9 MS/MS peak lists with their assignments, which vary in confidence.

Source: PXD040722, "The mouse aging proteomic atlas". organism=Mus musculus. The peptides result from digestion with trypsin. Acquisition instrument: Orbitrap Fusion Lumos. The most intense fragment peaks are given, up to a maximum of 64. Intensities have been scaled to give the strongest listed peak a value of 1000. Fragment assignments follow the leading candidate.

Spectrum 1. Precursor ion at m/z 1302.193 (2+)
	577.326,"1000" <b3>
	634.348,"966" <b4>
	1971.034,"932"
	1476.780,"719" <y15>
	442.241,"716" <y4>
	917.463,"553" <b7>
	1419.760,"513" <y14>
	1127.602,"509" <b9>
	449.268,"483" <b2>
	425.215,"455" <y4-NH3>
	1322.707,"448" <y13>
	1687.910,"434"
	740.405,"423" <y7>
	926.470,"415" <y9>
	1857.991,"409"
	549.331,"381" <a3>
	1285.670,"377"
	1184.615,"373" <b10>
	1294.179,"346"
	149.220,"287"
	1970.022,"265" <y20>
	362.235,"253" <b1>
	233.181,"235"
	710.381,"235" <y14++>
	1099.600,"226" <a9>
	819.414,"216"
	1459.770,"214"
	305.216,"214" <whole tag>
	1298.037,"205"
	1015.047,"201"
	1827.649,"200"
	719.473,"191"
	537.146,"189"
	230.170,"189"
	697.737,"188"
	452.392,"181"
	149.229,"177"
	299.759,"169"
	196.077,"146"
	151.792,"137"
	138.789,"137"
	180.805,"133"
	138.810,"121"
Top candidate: [+304.2071]-GSQGP[+15.9949]P[+15.9949]GPIGPP[+15.9949]GLIGEQGIP[+15.9949]GPR (prob. 0.35); something unlisted (prob. 0.65)

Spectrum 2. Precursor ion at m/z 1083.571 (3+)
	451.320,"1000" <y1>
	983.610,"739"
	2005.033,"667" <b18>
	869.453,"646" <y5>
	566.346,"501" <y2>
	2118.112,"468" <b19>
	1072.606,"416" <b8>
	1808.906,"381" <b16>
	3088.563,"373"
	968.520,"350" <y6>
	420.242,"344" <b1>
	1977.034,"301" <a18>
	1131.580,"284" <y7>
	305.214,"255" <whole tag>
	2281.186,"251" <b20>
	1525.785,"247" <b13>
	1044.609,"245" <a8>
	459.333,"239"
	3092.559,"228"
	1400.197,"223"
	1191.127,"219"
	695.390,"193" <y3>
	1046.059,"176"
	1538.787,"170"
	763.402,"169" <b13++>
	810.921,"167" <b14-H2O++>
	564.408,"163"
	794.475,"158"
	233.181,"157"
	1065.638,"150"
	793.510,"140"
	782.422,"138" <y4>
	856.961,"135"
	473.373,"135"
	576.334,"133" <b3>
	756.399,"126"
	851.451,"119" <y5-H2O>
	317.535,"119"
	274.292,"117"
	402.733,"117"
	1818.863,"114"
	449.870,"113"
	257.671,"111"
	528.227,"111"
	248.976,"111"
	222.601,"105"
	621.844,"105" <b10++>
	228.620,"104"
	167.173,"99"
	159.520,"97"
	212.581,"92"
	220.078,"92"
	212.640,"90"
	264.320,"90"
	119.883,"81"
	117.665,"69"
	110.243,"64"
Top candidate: [+304.2071]-DGVGRP[+15.9949]GLP[+15.9949]GP[+15.9949]P[+15.9949]GP[+15.9949]P[+15.9949]GPVIYVSSEDK[+304.2071] (prob. 0.55); [+304.2071]-DGVGRP[+15.9949]GLP[+15.9949]GP[+15.9949]P[+15.9949]GPP[+15.9949]GP[+15.9949]VIYVSSEDK[+304.2071] (prob. 0.15); something unlisted (prob. 0.30)
These differ only in where the modification sits.

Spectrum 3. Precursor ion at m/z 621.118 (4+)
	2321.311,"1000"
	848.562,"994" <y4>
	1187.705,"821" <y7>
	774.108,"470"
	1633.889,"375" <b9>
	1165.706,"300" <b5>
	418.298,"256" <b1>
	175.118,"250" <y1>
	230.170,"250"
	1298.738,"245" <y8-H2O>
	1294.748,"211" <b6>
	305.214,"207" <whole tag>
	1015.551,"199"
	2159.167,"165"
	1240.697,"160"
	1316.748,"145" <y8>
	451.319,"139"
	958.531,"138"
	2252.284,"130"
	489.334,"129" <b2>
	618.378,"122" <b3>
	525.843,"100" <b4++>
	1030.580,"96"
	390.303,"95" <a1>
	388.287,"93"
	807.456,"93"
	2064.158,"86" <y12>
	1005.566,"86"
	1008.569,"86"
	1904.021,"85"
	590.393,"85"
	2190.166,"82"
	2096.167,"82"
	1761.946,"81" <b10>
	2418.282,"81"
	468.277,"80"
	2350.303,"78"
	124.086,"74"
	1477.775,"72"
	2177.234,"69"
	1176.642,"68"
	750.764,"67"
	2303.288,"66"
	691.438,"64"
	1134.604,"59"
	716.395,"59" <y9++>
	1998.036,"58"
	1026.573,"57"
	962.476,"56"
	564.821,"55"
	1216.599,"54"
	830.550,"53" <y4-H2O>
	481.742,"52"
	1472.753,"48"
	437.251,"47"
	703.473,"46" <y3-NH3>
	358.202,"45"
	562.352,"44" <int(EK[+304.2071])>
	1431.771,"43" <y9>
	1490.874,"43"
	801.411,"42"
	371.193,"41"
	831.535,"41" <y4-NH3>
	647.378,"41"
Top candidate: [+304.2071]-IAEK[+304.2071]DEEID[-18.0106]QLK[+304.2071]R (prob. 0.50); [+304.2071]-IAEK[+304.2071]DEE[-18.0106]IDQLK[+304.2071]R (prob. 0.35)
These differ only in where the modification sits.

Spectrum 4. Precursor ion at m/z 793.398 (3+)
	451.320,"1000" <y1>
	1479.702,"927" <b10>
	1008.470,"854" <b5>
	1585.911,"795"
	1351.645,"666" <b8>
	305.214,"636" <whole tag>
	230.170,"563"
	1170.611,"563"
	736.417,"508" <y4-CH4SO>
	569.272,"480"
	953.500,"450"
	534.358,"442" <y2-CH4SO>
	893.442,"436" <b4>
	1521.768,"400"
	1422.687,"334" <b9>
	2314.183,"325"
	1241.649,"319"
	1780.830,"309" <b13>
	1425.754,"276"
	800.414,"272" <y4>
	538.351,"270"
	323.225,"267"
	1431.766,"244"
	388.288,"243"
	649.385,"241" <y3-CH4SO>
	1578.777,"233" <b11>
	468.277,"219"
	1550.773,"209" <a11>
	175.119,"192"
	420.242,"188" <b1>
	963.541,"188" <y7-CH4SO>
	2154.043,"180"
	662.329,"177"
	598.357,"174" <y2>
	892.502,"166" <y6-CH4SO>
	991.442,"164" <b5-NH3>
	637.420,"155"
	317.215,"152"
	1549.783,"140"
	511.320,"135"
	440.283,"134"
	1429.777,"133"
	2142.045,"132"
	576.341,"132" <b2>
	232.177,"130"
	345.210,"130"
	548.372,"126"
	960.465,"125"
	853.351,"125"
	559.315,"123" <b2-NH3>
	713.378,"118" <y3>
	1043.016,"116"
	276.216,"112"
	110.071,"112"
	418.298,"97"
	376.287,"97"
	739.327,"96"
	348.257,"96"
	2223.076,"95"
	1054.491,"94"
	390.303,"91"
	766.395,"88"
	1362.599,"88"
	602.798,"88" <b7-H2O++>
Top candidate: [+304.2071]-DRW[+15.9949]DDLTEAGVSDM[+15.9949]K[+304.2071] (prob. 0.75); something unlisted (prob. 0.25)

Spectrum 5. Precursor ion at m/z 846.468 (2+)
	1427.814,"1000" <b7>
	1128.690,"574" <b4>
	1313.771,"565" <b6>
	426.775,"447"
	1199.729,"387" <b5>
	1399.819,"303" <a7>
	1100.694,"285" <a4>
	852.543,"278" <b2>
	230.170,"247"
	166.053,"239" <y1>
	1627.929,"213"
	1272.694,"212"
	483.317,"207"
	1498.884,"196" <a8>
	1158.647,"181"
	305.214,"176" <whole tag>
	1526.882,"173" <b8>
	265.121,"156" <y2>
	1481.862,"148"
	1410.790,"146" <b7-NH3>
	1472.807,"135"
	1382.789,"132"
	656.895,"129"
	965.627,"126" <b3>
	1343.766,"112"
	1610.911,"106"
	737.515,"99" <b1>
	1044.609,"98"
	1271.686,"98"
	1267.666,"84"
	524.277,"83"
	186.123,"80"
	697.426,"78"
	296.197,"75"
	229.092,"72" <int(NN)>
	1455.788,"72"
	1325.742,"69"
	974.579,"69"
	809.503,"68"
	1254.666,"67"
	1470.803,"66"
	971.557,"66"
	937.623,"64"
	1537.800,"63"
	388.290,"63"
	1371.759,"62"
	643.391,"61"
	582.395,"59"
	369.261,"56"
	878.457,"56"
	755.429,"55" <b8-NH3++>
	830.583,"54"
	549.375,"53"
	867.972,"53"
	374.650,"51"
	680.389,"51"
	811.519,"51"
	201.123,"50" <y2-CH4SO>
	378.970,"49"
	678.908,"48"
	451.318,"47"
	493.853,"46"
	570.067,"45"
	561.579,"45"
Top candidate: [+304.2071]-K[+304.2071]DLYANNVM[+15.9949] (prob. 0.99)

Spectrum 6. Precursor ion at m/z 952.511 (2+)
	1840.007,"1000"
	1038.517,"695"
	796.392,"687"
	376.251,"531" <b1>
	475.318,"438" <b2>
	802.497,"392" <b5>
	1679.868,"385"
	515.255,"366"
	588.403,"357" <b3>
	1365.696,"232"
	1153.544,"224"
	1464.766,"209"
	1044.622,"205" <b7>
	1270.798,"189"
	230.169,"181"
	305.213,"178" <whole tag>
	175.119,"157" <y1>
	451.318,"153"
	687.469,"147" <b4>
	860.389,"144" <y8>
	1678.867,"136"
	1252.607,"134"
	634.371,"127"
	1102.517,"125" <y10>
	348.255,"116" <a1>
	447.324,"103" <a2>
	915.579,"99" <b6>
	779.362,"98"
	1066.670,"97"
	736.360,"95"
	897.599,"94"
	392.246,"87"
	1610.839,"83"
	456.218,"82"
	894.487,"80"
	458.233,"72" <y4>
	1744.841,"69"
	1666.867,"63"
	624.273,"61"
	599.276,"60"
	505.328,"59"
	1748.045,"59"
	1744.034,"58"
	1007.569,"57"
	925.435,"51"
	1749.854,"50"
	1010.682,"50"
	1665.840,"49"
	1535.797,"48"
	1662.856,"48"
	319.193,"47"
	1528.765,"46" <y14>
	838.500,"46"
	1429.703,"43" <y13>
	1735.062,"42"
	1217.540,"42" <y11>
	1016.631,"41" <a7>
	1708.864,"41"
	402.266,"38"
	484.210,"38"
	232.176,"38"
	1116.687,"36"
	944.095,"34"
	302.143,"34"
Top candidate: [+304.2071]-AVLVDLEP[+15.9949]GTMD[-18.0106]SVR (prob. 0.55); [+304.2071]-AVLVDLEPGTM[+15.9949]D[-18.0106]SVR (prob. 0.20); [+304.2071]-AVLVDLEPGTM[+15.9949]DS[-18.0106]VR (prob. 0.10)
These differ only in where the modification sits.

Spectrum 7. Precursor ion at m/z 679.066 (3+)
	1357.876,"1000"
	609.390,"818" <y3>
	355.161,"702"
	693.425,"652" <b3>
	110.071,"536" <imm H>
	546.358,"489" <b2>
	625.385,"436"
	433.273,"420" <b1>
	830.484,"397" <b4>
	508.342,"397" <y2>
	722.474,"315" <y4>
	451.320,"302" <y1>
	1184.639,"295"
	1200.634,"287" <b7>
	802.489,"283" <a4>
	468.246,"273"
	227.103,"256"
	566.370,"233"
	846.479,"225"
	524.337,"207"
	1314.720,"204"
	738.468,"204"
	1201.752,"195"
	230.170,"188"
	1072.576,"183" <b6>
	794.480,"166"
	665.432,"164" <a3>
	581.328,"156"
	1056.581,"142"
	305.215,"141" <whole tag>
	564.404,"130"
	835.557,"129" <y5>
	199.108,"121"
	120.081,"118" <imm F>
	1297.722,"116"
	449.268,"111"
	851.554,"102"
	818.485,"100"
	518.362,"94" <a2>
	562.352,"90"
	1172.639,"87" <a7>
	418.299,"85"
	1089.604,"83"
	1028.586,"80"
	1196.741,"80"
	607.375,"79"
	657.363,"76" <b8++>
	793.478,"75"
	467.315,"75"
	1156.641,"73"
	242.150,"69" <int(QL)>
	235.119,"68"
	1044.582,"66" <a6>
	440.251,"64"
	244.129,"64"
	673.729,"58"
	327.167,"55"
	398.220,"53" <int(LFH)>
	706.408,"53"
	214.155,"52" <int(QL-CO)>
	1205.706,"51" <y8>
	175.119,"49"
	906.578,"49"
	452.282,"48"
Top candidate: [+304.2071]-QLFHP[+15.9949]EQLITGK[+304.2071] (prob. 0.60); something unlisted (prob. 0.40)

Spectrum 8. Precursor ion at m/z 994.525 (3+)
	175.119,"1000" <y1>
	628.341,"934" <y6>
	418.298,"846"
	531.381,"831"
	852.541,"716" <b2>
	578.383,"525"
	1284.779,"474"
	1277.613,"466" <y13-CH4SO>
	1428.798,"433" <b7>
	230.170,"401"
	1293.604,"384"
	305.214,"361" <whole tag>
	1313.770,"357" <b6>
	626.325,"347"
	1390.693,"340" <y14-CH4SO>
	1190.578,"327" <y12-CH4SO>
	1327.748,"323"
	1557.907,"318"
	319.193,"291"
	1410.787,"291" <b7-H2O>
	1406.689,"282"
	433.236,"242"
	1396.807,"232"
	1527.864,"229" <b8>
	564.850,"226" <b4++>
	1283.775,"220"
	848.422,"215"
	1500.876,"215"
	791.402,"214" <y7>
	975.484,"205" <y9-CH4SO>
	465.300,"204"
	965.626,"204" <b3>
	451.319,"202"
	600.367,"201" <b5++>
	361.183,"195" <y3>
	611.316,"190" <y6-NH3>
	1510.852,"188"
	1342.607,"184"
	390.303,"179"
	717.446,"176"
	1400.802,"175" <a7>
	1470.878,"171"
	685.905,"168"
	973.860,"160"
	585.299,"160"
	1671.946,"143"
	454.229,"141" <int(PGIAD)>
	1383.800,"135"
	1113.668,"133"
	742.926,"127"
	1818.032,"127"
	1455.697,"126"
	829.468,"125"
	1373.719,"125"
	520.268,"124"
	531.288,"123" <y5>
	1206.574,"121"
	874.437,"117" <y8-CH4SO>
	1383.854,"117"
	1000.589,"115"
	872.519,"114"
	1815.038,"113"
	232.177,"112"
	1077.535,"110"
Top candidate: [+304.2071]-K[+304.2071]DLYANN[+0.9840]VLSGGTTM[+15.9949]YPGIADR (prob. 0.85); [+304.2071]-K[+304.2071]DLYAN[+0.9840]NVLSGGTTM[+15.9949]YPGIADR (prob. 0.05)
These differ only in where the modification sits.

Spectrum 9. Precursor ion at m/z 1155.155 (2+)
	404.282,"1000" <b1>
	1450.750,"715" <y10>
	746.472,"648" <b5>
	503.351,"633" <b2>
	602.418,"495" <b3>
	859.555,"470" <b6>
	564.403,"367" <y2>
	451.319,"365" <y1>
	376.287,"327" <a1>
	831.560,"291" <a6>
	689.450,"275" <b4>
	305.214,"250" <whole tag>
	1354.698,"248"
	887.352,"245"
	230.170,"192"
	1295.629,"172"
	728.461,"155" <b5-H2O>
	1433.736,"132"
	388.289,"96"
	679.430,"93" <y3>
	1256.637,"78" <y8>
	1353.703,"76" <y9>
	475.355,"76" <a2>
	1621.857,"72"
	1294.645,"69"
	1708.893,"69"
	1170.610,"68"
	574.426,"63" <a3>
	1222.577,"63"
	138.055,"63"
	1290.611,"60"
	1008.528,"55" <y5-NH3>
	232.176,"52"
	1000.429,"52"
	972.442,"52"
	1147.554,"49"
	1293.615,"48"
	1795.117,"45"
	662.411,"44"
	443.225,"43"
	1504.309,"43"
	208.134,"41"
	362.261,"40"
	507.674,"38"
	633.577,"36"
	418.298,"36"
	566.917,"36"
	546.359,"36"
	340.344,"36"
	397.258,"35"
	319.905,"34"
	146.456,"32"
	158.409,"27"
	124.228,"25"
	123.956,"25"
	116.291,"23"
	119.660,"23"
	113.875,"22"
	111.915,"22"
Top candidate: [+304.2071]-VVVSGLPPSGSW[+31.9898]QDLK[+304.2071] (prob. 0.85); something unlisted (prob. 0.15)